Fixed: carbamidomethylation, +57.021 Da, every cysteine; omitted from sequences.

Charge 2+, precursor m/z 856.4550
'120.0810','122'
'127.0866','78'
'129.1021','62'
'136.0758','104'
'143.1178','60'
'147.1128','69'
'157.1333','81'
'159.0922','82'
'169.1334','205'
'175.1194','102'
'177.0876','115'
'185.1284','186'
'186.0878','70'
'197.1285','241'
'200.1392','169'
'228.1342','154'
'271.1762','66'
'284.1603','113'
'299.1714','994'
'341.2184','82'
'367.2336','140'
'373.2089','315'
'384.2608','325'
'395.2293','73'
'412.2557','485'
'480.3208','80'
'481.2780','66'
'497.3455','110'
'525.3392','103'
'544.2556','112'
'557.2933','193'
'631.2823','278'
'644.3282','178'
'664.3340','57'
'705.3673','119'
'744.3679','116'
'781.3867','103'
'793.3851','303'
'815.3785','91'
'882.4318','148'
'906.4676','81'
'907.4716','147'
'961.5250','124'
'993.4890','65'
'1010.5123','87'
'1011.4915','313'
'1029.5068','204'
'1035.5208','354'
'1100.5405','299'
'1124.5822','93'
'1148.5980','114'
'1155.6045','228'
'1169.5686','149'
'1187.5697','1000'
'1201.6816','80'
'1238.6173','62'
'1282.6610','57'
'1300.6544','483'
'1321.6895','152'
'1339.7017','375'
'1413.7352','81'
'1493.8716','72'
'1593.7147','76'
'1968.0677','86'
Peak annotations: y2 +SA at 177.0876 | y4 +PV at 373.2089 | y6 +PS at 557.2933 | y7 +S at 644.3282 | y8 +H at 781.3867 | y9 +T at 882.4318 | y10 +F at 1029.5068 | y11 +A at 1100.5405 | y12 +S at 1187.5697 | y13 +L at 1300.6544 | y14 +L at 1413.7352 | b2 +LA at 185.1284 | b3 +N at 299.1714 | b4 +L at 412.2557 | b5 +L at 525.3392 | b13 at 1339.7017 | y10-H2O at 1011.4915 | y12-H2O at 1169.5686 | b4-NH3 at 395.2293 | b13-H2O at 1321.6895 | a2 at 157.1333 | a3 at 271.1762 | a4 at 384.2608 | a5 at 497.3455 | PV-CO internal at 169.1334 | AN internal at 186.0878 | PV internal at 197.1285 | NL-CO internal at 200.1392 | NL internal at 228.1342 | SPV internal at 284.1603 | NLL internal at 341.2184 | Imm-F at 120.0810
Candidates: {"LANLLSAFTHSPSPVSA": "secure, 99%"}
Modified residues: none | Theoretical neutral mass: 1710.8941 Da | Bond coverage: 12 of 16 | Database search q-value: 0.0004 | Residues the ladder does not order: L1-A2, P12-S13, P14-V15, S16-A17

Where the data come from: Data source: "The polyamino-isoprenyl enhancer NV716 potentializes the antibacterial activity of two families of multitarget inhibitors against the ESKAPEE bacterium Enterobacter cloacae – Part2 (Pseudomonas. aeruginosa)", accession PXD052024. Organism of origin: Pseudomonas aeruginosa BWHPSA046. The sample: strain: PAO1; material: total cell lysate; extract: streptavidin enrichment of desthiobiotin-clicked proteins. The protease used was trypsin. Analysis was carried out on Q Exactive Plus. Fragment peaks have been charge-reduced to 1+ wherever their charge could be determined.